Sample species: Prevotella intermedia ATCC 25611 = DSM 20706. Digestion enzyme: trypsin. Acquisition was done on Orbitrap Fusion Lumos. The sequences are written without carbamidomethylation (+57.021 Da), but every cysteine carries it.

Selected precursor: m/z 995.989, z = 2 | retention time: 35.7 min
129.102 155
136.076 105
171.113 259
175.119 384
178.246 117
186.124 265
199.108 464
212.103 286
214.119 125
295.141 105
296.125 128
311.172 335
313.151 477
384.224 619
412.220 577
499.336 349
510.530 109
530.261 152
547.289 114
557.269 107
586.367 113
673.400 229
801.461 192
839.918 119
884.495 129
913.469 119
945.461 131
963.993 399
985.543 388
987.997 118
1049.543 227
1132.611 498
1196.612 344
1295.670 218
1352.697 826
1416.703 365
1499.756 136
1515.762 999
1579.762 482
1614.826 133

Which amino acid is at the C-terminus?
R, that is, arginine.

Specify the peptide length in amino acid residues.
17 residues long.

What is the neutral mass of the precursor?
It is 1989.963 Da, since (m/z − 1.00728) × 2 gives that value.

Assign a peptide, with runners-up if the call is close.
TPNVYGYFTM(ox)QSSPVKR
Confidence: confident, 99%
Alternatives: none

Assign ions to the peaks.
136.076 imm(Y) | 171.113 a2 | 175.119 y1 | 186.124 NV-CO internal | 199.108 b2 | 212.103 PN internal | 214.119 NV internal | 295.141 b3-H2O | 296.125 b3-NH3 | 311.172 PNV internal | 313.151 b3 | 384.224 a4 | 412.220 b4 | 499.336 y4 | 557.269 b5-H2O | 586.367 y5 | 673.400 y6 | 801.461 y7 | 839.918 y14^2+ | 884.495 y8-CH4SO | 913.469 y16-CH4SO^2+ | 945.461 y16^2+ | 963.993 prec-CH4SO^2+ | 985.543 y9-CH4SO | 1049.543 y9 | 1132.611 y10-CH4SO | 1196.612 y10 | 1295.670 y11-CH4SO | 1352.697 y12-CH4SO | 1416.703 y12 | 1515.762 y13-CH4SO | 1579.762 y13 | 1614.826 y14-CH4SO

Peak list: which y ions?
y1, y4, y5, y6, y7, y9, y10, y12, y13, y14 and y16.

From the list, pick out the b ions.
b2, b3 and b4.